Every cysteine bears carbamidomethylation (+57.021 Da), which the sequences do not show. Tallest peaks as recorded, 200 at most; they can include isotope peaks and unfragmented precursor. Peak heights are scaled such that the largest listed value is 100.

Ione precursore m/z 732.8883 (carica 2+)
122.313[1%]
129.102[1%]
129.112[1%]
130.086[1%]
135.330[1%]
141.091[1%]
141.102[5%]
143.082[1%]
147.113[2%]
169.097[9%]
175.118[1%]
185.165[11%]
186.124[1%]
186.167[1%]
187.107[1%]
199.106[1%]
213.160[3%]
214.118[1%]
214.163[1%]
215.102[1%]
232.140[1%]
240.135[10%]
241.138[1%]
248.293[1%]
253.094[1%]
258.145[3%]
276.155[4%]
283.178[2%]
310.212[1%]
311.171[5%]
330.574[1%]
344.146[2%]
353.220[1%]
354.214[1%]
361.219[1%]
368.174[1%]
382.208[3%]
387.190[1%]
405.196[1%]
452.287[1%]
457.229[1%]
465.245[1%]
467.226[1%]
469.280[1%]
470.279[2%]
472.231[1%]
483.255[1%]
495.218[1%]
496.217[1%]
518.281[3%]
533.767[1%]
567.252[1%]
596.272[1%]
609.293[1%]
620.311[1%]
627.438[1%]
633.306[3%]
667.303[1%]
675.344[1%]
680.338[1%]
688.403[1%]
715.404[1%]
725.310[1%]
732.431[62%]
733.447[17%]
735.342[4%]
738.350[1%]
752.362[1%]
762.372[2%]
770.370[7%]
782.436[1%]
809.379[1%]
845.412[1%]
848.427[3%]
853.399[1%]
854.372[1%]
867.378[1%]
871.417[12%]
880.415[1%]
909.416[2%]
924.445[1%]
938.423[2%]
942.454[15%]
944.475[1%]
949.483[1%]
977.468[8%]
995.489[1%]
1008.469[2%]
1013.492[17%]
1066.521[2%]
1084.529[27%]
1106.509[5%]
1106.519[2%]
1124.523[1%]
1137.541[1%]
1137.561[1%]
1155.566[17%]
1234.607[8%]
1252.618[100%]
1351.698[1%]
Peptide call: LVPAAAATHDLEEK
Conf.: 0.99
Mods: none | Formula: C64H105N17O22 | Theoretical neutral mass: 1463.7620 Da | Precursor error: +0.0 ppm | Source protein: Protein 4.1 homolog isoform X1 (LOC113494423, A0A7E5VJS5) | Residues: 176-189 | Taxon: Trichoplusia ni | Measured neutral mass: 1463.762 Da
Matched peaks:
y1	147.113
y2	276.155
y3	405.196
y4	518.281
y5	633.306
y6	770.370
y7	871.417
y8	942.454
y9	1013.492
y10	1084.529
y11	1155.566
y12	1252.618
y13	1351.698
b2	213.160
b3	310.212
b5	452.287
y1-H2O	129.102
y1-NH3	130.086
y2-H2O	258.145
y3-H2O	387.190
y6-H2O	752.362
y7-H2O	853.399
y8-H2O	924.445
y9-H2O	995.489
y10-H2O	1066.521
y10-H2O++	533.767
y11-H2O	1137.561
y12-H2O	1234.607
b10-H2O++	465.245
a2	185.165
int. PA-CO	141.102
int. AA	143.082
int. PA	169.097
int. AAA	214.118
int. PAA	240.135
int. HD	253.094
int. PAAA	311.171
int. PAAAA	382.208
int. THDL	467.226
int. PAAAAT	483.255
int. HDLE	495.218
a2 M+1	186.167
b2 M+1	214.163
int. PAA M+1	241.138

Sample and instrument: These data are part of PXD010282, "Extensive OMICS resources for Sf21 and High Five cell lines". Organisms in this study: Spodoptera frugiperda and Trichoplusia ni. Sample conditions: strain: High Five; material: cells; extract: tryptic peptides, high pH reversed-phase prefractionated; method: MaxQuant Andromeda peak list, HCD FTMS. The peptides result from digestion with trypsin. Charge deconvolution was applied to those fragments whose charge was readable.